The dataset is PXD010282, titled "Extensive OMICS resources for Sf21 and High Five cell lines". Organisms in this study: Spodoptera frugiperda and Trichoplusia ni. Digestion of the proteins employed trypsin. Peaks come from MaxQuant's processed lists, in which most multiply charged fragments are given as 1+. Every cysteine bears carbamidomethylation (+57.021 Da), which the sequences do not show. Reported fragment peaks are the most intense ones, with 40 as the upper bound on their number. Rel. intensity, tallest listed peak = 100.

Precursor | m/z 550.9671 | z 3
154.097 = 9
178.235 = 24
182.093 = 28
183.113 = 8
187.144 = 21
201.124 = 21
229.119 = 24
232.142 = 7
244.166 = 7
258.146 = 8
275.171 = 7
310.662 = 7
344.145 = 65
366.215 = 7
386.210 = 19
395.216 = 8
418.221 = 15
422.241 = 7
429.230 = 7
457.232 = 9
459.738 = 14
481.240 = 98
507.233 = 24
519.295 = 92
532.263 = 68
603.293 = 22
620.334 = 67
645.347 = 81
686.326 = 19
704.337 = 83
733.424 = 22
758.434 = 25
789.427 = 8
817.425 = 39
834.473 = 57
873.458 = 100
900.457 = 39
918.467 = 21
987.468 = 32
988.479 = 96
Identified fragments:
  275.171 y2
  422.241 y3
  519.295 y4
  620.334 y5
  733.424 y6
  834.473 y7
  603.293 b4
  704.337 b5
  817.425 b6
  918.467 b7
  459.738 b7^2+
  258.146 y2-17
  686.326 b5-18
  900.457 b7-18
  789.427 a6
What it could be:
#1 IRW[Dioxidation]DTITLTPFQK	85%
PTMs: dioxidation on W3
Molecular formula: C76H119N19O22
Theoretical neutral mass: 1649.8777 Da
Bonds covered: 8 of 12
Order not fixed by the main ion series: I1-D4, Q12-K13